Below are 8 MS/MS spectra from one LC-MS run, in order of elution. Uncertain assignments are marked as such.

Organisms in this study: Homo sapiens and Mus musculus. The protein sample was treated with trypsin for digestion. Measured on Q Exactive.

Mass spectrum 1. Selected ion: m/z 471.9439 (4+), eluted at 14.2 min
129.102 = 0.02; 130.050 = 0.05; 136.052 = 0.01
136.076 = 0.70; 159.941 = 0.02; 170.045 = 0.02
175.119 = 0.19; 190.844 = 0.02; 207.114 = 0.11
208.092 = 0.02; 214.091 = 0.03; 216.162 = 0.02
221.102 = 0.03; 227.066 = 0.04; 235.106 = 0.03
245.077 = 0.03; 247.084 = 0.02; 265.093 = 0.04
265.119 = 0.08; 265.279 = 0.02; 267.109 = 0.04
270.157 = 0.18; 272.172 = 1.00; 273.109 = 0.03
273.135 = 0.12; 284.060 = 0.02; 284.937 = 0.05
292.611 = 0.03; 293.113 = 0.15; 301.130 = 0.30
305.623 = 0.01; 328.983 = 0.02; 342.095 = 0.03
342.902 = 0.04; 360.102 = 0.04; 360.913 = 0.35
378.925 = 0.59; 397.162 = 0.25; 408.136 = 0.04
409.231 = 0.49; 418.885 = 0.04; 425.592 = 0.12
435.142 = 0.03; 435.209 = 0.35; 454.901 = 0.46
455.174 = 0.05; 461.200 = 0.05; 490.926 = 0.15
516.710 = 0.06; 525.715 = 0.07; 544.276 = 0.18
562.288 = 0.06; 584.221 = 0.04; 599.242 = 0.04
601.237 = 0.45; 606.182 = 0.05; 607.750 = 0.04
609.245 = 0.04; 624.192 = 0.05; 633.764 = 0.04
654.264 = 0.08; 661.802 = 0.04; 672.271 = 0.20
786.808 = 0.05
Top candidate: HYNGEAYEDDEH(ox)HPR (confidence 75%)
Marked peaks: 175.119 [y1]; 272.172 [y2]; 409.231 [y3]; 562.288 [y4]; 461.200 [y7(2+)]; 525.715 [y8(2+)]; 301.130 [b2]; 208.092 [b3(2+)]; 601.237 [b5]; 672.271 [b6]; 544.276 [y4-18]; 516.710 [y8-18(2+)]; 633.764 [y10-18(2+)]; 397.162 [b3-18]; 292.611 [b5-17(2+)]; 654.264 [b6-18]; 273.135 [a2]; 207.114 [internal AY-28]; 227.066 [internal ED-18]; 235.106 [internal AY]; 245.077 [internal ED]; 265.119 [internal YE-28]; 293.113 [internal YE]; 342.095 [internal EDD-18]; 360.102 [internal EDD]; 136.076 [Y immonium]

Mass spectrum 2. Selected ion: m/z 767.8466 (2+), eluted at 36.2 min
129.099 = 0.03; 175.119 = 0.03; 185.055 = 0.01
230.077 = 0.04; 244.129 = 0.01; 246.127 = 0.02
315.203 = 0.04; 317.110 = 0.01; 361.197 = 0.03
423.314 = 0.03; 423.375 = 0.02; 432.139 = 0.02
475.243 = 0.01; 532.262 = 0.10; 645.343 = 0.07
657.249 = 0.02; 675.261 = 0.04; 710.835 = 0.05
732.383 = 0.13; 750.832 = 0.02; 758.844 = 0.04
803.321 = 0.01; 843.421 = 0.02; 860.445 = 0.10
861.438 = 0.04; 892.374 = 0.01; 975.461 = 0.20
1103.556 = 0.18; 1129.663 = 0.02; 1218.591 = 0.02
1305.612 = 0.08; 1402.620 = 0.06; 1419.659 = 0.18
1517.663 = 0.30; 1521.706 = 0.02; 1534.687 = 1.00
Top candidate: N(deam)NSDKDQSLGNWR (confidence 55%) / NN(deam)SDKDQSLGNWR (confidence 45%)
These differ only in where the modification sits.
Marked peaks (first sequence): 175.119 [y1]; 361.197 [y2]; 475.243 [y3]; 532.262 [y4]; 645.343 [y5]; 732.383 [y6]; 860.445 [y7]; 975.461 [y8]; 1103.556 [y9]; 1218.591 [y10]; 1305.612 [y11]; 1419.659 [y12]; 230.077 [b2]; 317.110 [b3]; 432.139 [b4]; 675.261 [b6]; 803.321 [b7]; 843.421 [y7-17]; 1402.620 [y12-17]; 657.249 [b6-18]; 758.844 [precursor-18(2+)]; 1534.687 [precursor]; 244.129 [internal DK]

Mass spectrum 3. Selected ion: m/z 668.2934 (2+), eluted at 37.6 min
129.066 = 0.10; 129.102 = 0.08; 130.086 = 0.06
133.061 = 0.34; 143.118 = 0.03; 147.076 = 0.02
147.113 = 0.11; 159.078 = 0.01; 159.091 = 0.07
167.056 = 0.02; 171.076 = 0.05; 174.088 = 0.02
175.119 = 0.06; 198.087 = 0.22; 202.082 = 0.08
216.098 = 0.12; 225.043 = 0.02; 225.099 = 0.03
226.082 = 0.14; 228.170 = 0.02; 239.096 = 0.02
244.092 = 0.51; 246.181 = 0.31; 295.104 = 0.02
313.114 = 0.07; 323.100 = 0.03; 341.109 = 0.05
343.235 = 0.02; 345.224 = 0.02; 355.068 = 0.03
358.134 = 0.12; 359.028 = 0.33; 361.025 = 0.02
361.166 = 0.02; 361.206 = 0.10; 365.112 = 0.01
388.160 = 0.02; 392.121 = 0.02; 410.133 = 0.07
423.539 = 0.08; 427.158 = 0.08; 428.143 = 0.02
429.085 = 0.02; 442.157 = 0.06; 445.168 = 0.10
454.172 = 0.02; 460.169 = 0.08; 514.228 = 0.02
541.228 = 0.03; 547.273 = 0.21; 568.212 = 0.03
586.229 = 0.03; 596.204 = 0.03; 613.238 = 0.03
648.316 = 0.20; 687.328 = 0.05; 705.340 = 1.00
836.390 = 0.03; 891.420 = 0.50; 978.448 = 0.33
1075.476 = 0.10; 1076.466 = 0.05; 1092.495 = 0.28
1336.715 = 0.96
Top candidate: N(deam)QNSWGTGEDVK (confidence 90%) / NQ(deam)NSWGTGEDVK (confidence 10%)
These differ only in where the modification sits.
Modified residues: deamidation on N1
Elemental formula: C55H82N16O23
Theoretical neutral mass: 1334.5739 Da
Marked peaks (first sequence): 147.113 [y1]; 246.181 [y2]; 361.206 [y3]; 547.273 [y5]; 648.316 [y6]; 705.340 [y7]; 891.420 [y8]; 978.448 [y9]; 1092.495 [y10]; 244.092 [b2]; 358.134 [b3]; 445.168 [b4]; 129.102 [y1-18]; 130.086 [y1-17]; 228.170 [y2-18]; 687.328 [y7-18]; 1075.476 [y10-17]; 226.082 [b2-18]; 341.109 [b3-17]; 427.158 [b4-18]; 428.143 [b4-17]; 613.238 [b5-18]; 216.098 [a2]; 159.078 [internal GT]; 174.088 [internal NS-28]; 202.082 [internal NS]; 388.160 [internal NSW]; 159.091 [W immonium]

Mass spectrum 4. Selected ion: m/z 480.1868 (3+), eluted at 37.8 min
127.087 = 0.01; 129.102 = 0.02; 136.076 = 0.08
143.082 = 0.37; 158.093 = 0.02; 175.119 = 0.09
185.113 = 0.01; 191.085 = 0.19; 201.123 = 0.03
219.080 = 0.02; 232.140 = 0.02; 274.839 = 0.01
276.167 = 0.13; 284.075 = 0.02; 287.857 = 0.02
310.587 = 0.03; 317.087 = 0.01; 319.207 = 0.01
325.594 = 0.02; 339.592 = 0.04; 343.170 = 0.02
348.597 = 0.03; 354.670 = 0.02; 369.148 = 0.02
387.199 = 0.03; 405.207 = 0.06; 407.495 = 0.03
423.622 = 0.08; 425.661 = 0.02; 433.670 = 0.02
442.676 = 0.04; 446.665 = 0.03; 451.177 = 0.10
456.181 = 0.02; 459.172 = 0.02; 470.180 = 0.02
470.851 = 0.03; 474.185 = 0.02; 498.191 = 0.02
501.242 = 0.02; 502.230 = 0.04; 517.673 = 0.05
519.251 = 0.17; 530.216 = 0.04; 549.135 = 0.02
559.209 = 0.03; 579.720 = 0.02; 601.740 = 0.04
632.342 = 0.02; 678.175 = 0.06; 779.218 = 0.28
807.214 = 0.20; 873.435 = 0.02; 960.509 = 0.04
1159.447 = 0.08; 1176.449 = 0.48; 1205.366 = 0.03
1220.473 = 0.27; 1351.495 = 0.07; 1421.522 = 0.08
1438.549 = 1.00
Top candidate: SMYEEEINETR plus a calcium ion in place of two protons (+37.947 Da), site not determined (confidence 90%)
Marked peaks: 175.119 [y1]; 276.167 [y2]; 405.207 [y3]; 519.251 [y4]; 632.342 [y5]; 1220.473 [y9]; 407.495 [y9(3+)]; 451.177 [y10(3+)]; 219.080 [b2]; 549.135 [b4]; 678.175 [b5]; 807.214 [b6]; 158.093 [y1-17]; 387.199 [y3-18]; 501.242 [y4-18]; 502.230 [y4-17]; 601.740 [y9-18(2+)]; 191.085 [a2]; 779.218 [a6]; 474.185 [precursor-18(3+)]; 1438.549 [precursor]; 136.076 [Y immonium]

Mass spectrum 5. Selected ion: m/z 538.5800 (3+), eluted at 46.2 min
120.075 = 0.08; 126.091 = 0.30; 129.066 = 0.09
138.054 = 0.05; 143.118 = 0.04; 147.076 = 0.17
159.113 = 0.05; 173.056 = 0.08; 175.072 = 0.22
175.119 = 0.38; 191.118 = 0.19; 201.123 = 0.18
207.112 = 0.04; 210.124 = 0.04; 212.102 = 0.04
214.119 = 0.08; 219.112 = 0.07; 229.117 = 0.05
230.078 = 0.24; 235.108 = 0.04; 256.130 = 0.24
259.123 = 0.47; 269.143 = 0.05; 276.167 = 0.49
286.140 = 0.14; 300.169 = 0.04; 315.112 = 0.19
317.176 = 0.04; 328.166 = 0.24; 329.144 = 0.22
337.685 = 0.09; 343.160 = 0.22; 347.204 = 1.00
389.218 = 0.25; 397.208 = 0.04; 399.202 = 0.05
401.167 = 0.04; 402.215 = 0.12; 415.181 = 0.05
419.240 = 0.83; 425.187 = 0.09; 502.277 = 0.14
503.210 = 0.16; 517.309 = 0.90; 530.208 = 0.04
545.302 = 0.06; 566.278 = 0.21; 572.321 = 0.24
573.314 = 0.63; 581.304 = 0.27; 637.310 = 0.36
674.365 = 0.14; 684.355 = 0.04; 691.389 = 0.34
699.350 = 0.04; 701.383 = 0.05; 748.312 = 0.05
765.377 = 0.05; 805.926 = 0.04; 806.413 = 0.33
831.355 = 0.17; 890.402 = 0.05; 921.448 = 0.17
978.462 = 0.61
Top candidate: AFK(ac)DEDTQAM(ox)PFR (confidence 90%)
Modified residues: acetylation on K3 and oxidation on M10
Elemental formula: C70H104N18O24S
Theoretical neutral mass: 1612.7192 Da
Marked peaks: 175.119 [y1]; 419.240 [y3]; 210.124 [y3(2+)]; 566.278 [y4]; 637.310 [y5]; 765.377 [y6]; 219.112 [b2]; 389.218 [b3]; 748.312 [b6]; 425.187 [b7(2+)]; 402.215 [y3-17]; 502.277 [y4-64]; 573.314 [y5-64]; 831.355 [b7-18]; 191.118 [a2]; 415.181 [internal K(ac)DE]; 530.208 [internal K(ac)DED]; 126.091 [K(ac)-17 immonium]; 143.118 [K(ac) immonium]

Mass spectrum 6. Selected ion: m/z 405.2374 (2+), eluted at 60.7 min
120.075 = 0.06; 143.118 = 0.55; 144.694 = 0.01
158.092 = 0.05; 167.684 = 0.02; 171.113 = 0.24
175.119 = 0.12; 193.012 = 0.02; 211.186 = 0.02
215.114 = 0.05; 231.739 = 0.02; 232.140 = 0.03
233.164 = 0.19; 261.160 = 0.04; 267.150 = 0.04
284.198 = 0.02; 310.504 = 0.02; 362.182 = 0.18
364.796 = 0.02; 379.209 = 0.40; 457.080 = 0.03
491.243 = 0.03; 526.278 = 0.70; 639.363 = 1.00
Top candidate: AVLFFGR (confidence 99%)
Modified residues: none
Elemental formula: C40H60N10O8
Theoretical neutral mass: 808.4596 Da
Termini: one end was not made by the enzyme
Marked peaks: 175.119 [y1]; 232.140 [y2]; 379.209 [y3]; 526.278 [y4]; 639.363 [y5]; 171.113 [b2]; 284.198 [b3]; 158.092 [y1-17]; 215.114 [y2-17]; 362.182 [y3-17]; 143.118 [a2]; 233.164 [internal LF-28]; 261.160 [internal LF]

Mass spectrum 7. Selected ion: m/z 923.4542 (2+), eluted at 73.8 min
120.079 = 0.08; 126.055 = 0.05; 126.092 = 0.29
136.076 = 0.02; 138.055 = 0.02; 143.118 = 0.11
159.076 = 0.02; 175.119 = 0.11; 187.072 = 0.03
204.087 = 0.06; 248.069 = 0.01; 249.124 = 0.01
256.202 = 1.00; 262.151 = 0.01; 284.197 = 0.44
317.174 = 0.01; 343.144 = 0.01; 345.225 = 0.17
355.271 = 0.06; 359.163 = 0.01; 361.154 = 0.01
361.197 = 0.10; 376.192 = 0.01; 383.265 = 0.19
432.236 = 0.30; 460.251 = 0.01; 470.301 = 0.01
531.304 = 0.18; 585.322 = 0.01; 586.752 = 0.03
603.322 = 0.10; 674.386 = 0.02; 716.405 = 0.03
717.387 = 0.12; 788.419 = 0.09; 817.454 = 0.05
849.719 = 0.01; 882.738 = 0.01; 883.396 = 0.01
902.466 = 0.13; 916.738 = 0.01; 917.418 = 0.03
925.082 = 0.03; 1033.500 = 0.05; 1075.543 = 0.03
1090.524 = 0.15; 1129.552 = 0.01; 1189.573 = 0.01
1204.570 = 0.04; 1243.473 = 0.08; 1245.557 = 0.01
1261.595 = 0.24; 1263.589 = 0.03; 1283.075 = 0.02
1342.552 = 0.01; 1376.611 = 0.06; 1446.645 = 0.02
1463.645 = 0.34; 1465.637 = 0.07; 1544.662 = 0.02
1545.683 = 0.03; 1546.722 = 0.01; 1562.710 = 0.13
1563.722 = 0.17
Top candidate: K(ac)IVSDGNGMNAWVAWR (confidence 90%)
Modified residues: acetylation on K1
Elemental formula: C82H124N24O23S
Theoretical neutral mass: 1844.8992 Da
Marked peaks: 175.119 [y1]; 361.197 [y2]; 432.236 [y3]; 531.304 [y4]; 717.387 [y5]; 788.419 [y6]; 902.466 [y7]; 1033.500 [y8]; 1090.524 [y9]; 1204.570 [y10]; 1261.595 [y11]; 1376.611 [y12]; 1463.645 [y13]; 1562.710 [y14]; 284.197 [b2]; 383.265 [b3]; 470.301 [b4]; 585.322 [b5]; 1129.552 [b11]; 1446.645 [y13-17]; 1545.683 [y14-17]; 143.118 [a1]; 256.202 [a2]; 355.271 [a3]; 126.092 [K(ac)-17 immonium]; 1563.722 [y14 iso1]

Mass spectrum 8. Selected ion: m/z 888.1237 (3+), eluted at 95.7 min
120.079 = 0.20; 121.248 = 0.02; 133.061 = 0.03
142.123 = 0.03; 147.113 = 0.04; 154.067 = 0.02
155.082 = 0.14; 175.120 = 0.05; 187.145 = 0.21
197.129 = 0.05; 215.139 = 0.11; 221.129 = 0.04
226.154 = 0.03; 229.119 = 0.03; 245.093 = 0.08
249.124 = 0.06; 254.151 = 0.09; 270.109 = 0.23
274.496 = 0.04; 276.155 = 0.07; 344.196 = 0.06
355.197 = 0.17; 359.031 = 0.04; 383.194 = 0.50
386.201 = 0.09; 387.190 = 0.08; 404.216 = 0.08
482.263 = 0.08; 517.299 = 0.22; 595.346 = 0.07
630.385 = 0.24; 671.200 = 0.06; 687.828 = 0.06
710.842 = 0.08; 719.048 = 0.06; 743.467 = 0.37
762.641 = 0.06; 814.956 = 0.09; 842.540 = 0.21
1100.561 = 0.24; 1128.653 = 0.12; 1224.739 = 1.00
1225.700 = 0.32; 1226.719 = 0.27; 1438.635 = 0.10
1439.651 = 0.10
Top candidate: ITFTGEADQAPGVEPGDIVLLLQEK plus a sodium ion in place of a proton (+21.982 Da), site not determined (confidence 40%)
Marked peaks: 147.113 [y1]; 276.155 [y2]; 404.216 [y3]; 517.299 [y4]; 630.385 [y5]; 743.467 [y6]; 842.540 [y7]; 1224.739 [y11]; 814.956 [y15(2+)]; 1100.561 [y21(2+)]; 215.139 [b2]; 1438.635 [b14]; 386.201 [y3-18]; 387.190 [y3-17]; 197.129 [b2-18]; 344.196 [b3-18]; 187.145 [a2]; 155.082 [internal PG]; 221.129 [internal TF-28]; 229.119 [internal DI]; 249.124 [internal TF]; 254.151 [internal PGV]; 270.109 [internal PGD]; 383.194 [internal PGDI]; 482.263 [internal PGDIV]; 595.346 [internal PGDIVL]; 120.079 [F immonium]; 1439.651 [b14 iso1]